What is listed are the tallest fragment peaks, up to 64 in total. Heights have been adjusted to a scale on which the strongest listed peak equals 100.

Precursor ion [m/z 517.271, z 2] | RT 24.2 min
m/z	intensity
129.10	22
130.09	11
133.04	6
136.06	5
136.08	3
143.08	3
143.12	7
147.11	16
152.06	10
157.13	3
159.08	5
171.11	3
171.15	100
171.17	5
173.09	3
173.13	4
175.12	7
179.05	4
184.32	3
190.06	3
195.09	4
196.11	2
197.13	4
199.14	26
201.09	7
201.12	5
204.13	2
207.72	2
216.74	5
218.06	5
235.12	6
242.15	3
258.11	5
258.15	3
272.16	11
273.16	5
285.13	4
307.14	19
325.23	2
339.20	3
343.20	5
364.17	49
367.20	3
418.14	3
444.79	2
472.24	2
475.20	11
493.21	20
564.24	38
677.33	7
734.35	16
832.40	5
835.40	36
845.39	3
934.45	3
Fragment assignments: 129.10 y1-H2O+ | 130.09 y1-NH3+ | 133.04 C(cam) immonium | 143.12 internal GI-CO | 147.11 y1+ | 159.08 internal TG | 171.11 internal GI | 171.15 a2+ | 173.09 internal AE-CO | 190.06 internal GC[Carbamidomethyl]-CO | 199.14 b2+ | 201.09 internal AE | 218.06 internal GC[Carbamidomethyl] | 242.15 internal GIA | 258.11 internal AEG | 258.15 internal VTG | 272.16 internal TGI | 307.14 y2+ | 339.20 b4-H2O+ | 343.20 internal TGIA | 364.17 y3+ | 418.14 internal AEGC[Carbamidomethyl] | 475.20 y4-H2O+ | 493.21 y4+ | 564.24 y5+ | 677.33 y6+ | 734.35 y7+ | 835.40 y8+
Rank 1: VVTGIAEGC[Carbamidomethyl]K
Conf.: 99%
PTMs: carbamidomethylation on C9
Share of listed intensity explained: 80%
Cleavages seen: 8 of 9
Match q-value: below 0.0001
Protein's organism: Proteus mirabilis
Stretches of unproven order: none

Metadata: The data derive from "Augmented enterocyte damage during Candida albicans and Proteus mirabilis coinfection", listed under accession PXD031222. Species listed for the study: Candida albicans and Proteus mirabilis HI4320. The sample: strain: HI4320; medium: KBM cell culture medium; treatment: none (unconditioned medium); time: 5 h. Peptides were produced with trypsin as the protease. Instrument: Q Exactive HF.